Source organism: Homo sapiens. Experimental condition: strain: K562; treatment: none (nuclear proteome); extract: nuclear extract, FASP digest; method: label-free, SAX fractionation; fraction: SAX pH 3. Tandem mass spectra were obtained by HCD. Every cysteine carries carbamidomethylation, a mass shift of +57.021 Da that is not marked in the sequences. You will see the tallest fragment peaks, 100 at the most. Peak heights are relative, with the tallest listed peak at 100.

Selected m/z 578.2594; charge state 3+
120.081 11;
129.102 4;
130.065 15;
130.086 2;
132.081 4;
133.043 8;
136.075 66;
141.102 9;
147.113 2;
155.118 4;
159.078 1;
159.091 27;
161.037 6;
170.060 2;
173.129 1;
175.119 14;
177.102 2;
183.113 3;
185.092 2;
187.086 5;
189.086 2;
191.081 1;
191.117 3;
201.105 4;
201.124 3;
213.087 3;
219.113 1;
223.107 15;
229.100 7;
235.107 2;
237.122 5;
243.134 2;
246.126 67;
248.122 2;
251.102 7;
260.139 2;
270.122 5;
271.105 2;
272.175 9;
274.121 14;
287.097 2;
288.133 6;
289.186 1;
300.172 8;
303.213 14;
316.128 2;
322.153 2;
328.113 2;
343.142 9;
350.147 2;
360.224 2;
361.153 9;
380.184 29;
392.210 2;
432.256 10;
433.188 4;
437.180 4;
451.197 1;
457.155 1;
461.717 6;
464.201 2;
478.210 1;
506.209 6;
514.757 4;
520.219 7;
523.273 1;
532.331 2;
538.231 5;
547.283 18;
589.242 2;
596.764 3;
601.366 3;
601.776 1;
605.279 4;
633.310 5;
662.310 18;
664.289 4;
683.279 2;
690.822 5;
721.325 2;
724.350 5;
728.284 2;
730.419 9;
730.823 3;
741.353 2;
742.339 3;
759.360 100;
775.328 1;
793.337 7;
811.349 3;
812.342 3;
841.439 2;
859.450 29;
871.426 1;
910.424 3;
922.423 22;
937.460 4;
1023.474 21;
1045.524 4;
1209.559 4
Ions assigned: a1 at 133.04, immonium Y at 136.08, immonium W at 159.09, internal-IS-CO at 173.13, y1 at 175.12, internal-IS-H2O at 183.11, internal-PD-CO at 185.09, internal-IS at 201.12, internal-PD at 213.09, internal-SY-CO at 223.11, a2 at 246.13, internal-SY at 251.10, internal-WT-CO at 260.14, internal-WT-H2O at 270.12, b2 at 274.12, internal-WT at 288.13, y2 at 303.21, internal-YW-CO at 322.15, internal-PDD at 328.11, b3-H2O at 343.14, internal-YW at 350.15, b3 at 361.15, y6 2+ at 380.18, y3 at 432.26, internal-YWT-H2O at 433.19, internal-SYW at 437.18, internal-YWT at 451.20, internal-PDDE at 457.16, y7 2+ at 461.72, b4-H2O at 506.21, internal-SYWT at 538.23, y4 at 547.28, y9-NH3 2+ at 596.76, y9 2+ at 605.28, y5 at 662.31, y11-H2O 2+ at 721.33, y6-H2O at 741.35, y6-NH3 at 742.34, y6 at 759.36, b6-H2O at 793.34, b6 at 811.35, y7 at 922.42, y8 at 1023.47, y9 at 1209.56
Leading candidate: CISYWTYPDDEKR
Confidence in the match: 99%
Not ruled out: none
Formula: C77H109N19O25S
Precursor mass error: +0.1 ppm
Intensity explained: 71%
Organism: Homo sapiens
Residues whose order the peaks leave open: C1-I2